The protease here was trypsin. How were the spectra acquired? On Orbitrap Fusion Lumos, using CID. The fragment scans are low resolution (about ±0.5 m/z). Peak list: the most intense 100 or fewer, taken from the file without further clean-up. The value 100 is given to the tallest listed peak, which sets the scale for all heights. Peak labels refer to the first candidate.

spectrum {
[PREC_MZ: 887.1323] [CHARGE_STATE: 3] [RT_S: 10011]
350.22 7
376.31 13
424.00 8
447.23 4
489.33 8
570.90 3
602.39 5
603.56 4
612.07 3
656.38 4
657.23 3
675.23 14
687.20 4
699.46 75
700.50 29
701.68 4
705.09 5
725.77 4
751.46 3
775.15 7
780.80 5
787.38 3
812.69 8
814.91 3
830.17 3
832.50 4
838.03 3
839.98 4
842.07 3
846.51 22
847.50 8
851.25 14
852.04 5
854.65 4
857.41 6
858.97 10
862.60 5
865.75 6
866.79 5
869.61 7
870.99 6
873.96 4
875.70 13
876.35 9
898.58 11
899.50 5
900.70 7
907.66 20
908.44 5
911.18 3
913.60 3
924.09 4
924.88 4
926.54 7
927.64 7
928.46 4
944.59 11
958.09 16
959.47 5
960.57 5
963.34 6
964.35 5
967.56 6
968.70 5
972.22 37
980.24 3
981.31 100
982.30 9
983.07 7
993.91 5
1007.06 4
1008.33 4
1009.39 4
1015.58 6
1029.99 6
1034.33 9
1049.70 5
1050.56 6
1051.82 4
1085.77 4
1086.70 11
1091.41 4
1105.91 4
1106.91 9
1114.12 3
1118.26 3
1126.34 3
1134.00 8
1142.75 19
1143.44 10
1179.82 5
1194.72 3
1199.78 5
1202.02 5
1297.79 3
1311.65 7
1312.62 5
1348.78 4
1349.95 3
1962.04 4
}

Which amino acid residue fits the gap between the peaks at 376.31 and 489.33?
A residue mass of 113.08, that of leucine or isoleucine (L/I), matches the observed gap of 113.02.

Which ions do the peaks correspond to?
376.31: y1 +K(tmt); 489.33: y2 +L; 602.39: y3 +L; 699.46: y4 +P; 350.22: y4++; 846.51: y5 +F; 424.00: y5++; 1348.78: y9; 675.23: y9++; 1311.65: b11; 656.38: b11++; 907.66: b15++; 981.31: b16++ +F; 1142.75: b19++ +PLL; 944.59: y14-H2O++; 898.58: b15-H2O++; 972.22: b16-H2O++; 851.25: b7-H2O or b14++; 700.50: y4 M+1; 847.50: y5 M+1; 1312.62: b11 M+1; 1349.95: y9 M+1

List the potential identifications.
RFGYDDDLDLTPEYLFPLLK(tmt)
Posterior probability: 99%

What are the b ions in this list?
b11, b15, b16 and b19.

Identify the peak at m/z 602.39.
The identity of the m/z 602.39 peak is y3: the last 3 residues (LLK), charge 1+.